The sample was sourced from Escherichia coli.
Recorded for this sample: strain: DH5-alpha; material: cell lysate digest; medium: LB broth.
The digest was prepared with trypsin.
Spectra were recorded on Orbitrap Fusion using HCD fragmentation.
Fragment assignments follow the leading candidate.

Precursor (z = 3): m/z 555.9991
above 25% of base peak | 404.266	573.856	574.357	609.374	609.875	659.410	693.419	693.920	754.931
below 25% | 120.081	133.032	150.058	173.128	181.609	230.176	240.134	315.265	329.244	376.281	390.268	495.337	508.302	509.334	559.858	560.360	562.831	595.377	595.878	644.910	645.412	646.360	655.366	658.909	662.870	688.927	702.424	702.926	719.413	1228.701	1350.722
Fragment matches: y(1) +M = 150.06, b(3)^2 +[TMT6plex]-GK[TMT6plex]Y = 404.27, b(5)^2 +PL = 509.33, b(6)^2 +E = 573.86, b(7)^2 +A = 609.37, b(8)^2 +V = 658.91, b(9)^2 +S = 702.42, b(9)-H2O^2 = 693.42, b(6)^2 13C = 574.36, b(7)^2 13C = 609.88, b(9)-H2O^2 13C = 693.92
Match: [TMT6plex]-GK[TMT6plex]YPLEAVSIM (confidence 0.99)
Mods: a TMT 6/10/11-plex tag on the N-terminus and a TMT 6/10/11-plex tag on K2; Calculated monoisotopic mass: 1664.9577 Da; Precursor mass error: +10.6 ppm; Bonds covered: 7 of 10; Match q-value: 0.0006; Peptide ends: one end was not made by the enzyme; Residues whose order the peaks leave open: G1-Y3, P4-L5